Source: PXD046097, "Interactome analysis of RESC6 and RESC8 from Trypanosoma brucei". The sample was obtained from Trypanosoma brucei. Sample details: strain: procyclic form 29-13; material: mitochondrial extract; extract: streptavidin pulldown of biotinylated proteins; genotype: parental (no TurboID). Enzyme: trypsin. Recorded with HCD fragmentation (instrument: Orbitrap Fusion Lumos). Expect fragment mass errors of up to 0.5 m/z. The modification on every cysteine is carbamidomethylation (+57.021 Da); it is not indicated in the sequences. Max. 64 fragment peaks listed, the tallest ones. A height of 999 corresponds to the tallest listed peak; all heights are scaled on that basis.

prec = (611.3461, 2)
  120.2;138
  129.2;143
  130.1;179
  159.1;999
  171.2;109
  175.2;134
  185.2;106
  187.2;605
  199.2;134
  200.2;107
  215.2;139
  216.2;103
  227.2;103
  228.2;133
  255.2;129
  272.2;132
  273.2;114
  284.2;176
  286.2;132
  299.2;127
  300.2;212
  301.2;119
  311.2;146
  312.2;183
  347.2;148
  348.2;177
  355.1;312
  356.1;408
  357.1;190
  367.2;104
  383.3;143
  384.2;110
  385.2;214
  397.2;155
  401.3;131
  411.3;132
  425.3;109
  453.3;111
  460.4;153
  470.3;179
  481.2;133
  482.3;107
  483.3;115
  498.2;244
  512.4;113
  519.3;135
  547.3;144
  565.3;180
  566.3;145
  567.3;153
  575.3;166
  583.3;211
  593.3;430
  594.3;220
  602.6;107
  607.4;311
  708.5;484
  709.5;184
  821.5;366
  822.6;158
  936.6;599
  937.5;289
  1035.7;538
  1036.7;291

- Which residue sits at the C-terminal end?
  R, that is, arginine.

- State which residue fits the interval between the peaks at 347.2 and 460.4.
  It works out to 113.2, which fits leucine or isoleucine (L/I) (residue mass 113.1).

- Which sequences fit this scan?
  SVVDLTFIATR
Probability correct: 0.99
Runners-up: none

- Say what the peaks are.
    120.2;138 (imm F)
  129.2;143 (unassigned)
  130.1;179 (unassigned)
  159.1;999 (a2)
  171.2;109 (unassigned)
  175.2;134 (y1)
  185.2;106 (unassigned)
  187.2;605 (b2)
  199.2;134 (unassigned)
  200.2;107 (unassigned)
  215.2;139 (unassigned)
  216.2;103 (unassigned)
  227.2;103 (unassigned)
  228.2;133 (unassigned)
  255.2;129 (unassigned)
  272.2;132 (unassigned)
  273.2;114 (unassigned)
  284.2;176 (unassigned)
  286.2;132 (b3)
  299.2;127 (unassigned)
  300.2;212 (unassigned)
  301.2;119 (unassigned)
  311.2;146 (unassigned)
  312.2;183 (unassigned)
  347.2;148 (y3)
  348.2;177 (unassigned)
  355.1;312 (y6++)
  356.1;408 (unassigned)
  357.1;190 (unassigned)
  367.2;104 (unassigned)
  383.3;143 (b4-H2O)
  384.2;110 (unassigned)
  385.2;214 (unassigned)
  397.2;155 (unassigned)
  401.3;131 (b4)
  411.3;132 (y7++)
  425.3;109 (unassigned)
  453.3;111 (unassigned)
  460.4;153 (y4)
  470.3;179 (unassigned)
  481.2;133 (unassigned)
  482.3;107 (unassigned)
  483.3;115 (unassigned)
  498.2;244 (unassigned)
  512.4;113 (unassigned)
  519.3;135 (unassigned)
  547.3;144 (unassigned)
  565.3;180 (unassigned)
  566.3;145 (unassigned)
  567.3;153 (unassigned)
  575.3;166 (unassigned)
  583.3;211 (unassigned)
  593.3;430 (unassigned)
  594.3;220 (unassigned)
  602.6;107 (parent-H2O++)
  607.4;311 (y5)
  708.5;484 (y6)
  709.5;184 (y6 isotope)
  821.5;366 (y7)
  822.6;158 (y7 isotope)
  936.6;599 (y8)
  937.5;289 (y8 isotope)
  1035.7;538 (y9)
  1036.7;291 (y9 isotope)

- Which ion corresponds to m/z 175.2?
  The peak at m/z 175.2 is y1: the last residue (R), charge 1+.

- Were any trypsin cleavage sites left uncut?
  Missed sites: 0.

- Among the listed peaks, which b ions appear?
  b2, b3 and b4.